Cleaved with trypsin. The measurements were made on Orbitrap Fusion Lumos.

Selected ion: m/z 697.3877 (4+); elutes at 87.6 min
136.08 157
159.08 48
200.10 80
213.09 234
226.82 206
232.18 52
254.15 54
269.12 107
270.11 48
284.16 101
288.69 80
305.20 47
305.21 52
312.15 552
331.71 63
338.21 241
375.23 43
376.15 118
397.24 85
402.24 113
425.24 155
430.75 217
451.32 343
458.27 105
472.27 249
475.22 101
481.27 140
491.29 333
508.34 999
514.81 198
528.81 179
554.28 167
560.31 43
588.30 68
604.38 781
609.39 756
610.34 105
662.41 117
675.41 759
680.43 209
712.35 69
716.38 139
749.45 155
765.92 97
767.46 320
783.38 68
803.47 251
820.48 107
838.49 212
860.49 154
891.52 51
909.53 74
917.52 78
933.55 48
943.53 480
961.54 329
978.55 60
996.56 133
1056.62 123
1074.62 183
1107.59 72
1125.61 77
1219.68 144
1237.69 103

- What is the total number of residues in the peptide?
  It has 21 residues.

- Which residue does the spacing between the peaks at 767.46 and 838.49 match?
  Taking the difference yields 71.03, in agreement with alanine (A), residue mass 71.04.

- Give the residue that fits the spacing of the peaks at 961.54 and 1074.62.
  A gap of 113.08 fits leucine or isoleucine (L/I), residue mass 113.08.

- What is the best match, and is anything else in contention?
  1) [TMTpro]-WLAQGTIYPDVIESAASATGK[TMTpro], 99%

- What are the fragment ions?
  immonium Y = 136.08, internal-GT = 159.08, internal-AQ = 200.10, internal-PD = 213.09, y(3)²⁺ = 305.20, whole tag = 305.21, internal-PDV = 312.15, y(4)-H2O²⁺ = 331.71, y(5)-H2O²⁺ = 375.23, internal-YPD = 376.15, internal-PDVI = 425.24, y(1) = 451.32, internal-YPDV = 475.22, b(1) = 491.29, y(2) = 508.34, internal-PDVIE = 554.28, b(2) = 604.38, y(3) = 609.39, y(4)-H2O = 662.41, b(3) = 675.41, y(4) = 680.43, y(5)-H2O = 749.45, y(5) = 767.46, b(4) = 803.47, y(6)-H2O = 820.48, y(6) = 838.49, b(5) = 860.49, y(7)-H2O = 891.52, y(7) = 909.53, a(6) = 933.55, b(6)-H2O = 943.53, b(6) = 961.54, y(8)-H2O = 978.55, y(8) = 996.56, b(7)-H2O = 1056.62, b(7) = 1074.62, y(9)-H2O = 1107.59, y(9) = 1125.61, b(8)-H2O = 1219.68, b(8) = 1237.69